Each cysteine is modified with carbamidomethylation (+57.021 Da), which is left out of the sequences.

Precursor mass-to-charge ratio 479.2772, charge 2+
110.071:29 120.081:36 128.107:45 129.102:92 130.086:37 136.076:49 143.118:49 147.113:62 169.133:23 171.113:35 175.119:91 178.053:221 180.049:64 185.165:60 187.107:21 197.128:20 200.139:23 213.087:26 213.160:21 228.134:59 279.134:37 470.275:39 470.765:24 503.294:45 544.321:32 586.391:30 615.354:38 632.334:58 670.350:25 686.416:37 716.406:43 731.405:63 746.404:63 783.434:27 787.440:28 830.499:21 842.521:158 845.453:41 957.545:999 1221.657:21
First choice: GLATAALQGR
Confidence: probable
Mods: none | Calculated monoisotopic mass: 956.5403 Da | Error: -0.5 ppm | Backbone bonds with an ion: 5 of 9 | Neutral mass: 956.540 Da | Residues the ladder does not order: G1-L2, A6-G9
Ions assigned:
110.071 29 unassigned
120.081 36 unassigned
128.107 45 unassigned
129.102 92 unassigned
130.086 37 unassigned
136.076 49 unassigned
143.118 49 a2+
147.113 62 unassigned
169.133 23 unassigned
171.113 35 b2+
175.119 91 y1+
178.053 221 unassigned
180.049 64 unassigned
185.165 60 unassigned
187.107 21 unassigned
197.128 20 unassigned
200.139 23 unassigned
213.087 26 unassigned
213.160 21 unassigned
228.134 59 unassigned
279.134 37 unassigned
470.275 39 p-H2O++
470.765 24 p-NH3++
503.294 45 unassigned
544.321 32 y5+
586.391 30 unassigned
615.354 38 y6+
632.334 58 unassigned
670.350 25 unassigned
686.416 37 unassigned
716.406 43 y7+
731.405 63 unassigned
746.404 63 unassigned
783.434 27 b9+
787.440 28 y8+
830.499 21 unassigned
842.521 158 unassigned
845.453 41 unassigned
957.545 999 p+
1221.657 21 unassigned

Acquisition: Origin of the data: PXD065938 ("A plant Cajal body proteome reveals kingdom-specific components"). The material is from Nicotiana benthamiana. The digest was prepared with trypsin. Fragments with a clear isotope pattern were recalculated as singly charged ions.